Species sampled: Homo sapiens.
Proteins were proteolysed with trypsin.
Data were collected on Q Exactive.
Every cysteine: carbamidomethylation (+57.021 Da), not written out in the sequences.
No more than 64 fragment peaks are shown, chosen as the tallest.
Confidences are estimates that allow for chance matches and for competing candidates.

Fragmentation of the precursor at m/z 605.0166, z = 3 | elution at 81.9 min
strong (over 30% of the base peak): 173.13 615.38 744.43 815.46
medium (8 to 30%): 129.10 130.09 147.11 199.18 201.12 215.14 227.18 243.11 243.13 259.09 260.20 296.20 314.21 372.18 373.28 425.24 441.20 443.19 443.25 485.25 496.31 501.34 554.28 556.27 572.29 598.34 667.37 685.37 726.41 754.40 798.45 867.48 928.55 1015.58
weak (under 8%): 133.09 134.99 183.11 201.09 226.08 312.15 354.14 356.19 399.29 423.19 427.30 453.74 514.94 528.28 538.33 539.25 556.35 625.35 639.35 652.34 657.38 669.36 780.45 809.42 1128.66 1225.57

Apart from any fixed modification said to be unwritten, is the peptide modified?
No, none to report.

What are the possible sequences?
#1 LSLLEELSLAENQLLK (prob. 99%)

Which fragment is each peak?
y1-H2O (129.10) | y1-NH3 (130.09) | y1 (147.11) | a2 (173.13) | b2-H2O (183.11) | internal LL-CO (199.18) | internal AE (201.09) | b2 (201.12) | internal LE-CO (215.14) | internal LL (227.18) | internal NQ (243.11) | internal LE (243.13) | internal EE (259.09) | y2 (260.20) | b3-H2O (296.20) | b3 (314.21) | internal NQL (356.19) | y3 (373.28) | a4 (399.29) | b4 (427.30) | internal AENQ (443.19) | internal SLLE (443.25) | y4 (501.34) | b5-H2O (538.33) | y5 (615.38) | a6 (657.38) | b6-H2O (667.37) | b6 (685.37) | y6-H2O (726.41) | y6 (744.43) | b7-H2O (780.45) | y7 (815.46) | b8-H2O (867.48) | y8 (928.55) | y9 (1015.58) | y10 (1128.66)

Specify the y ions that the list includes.
y1, y2, y3, y4, y5, y6, y7, y8, y9 and y10.

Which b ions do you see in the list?
b2, b3, b4 and b6.

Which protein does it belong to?
Mimecan (OGN, P20774), residues 166 to 181.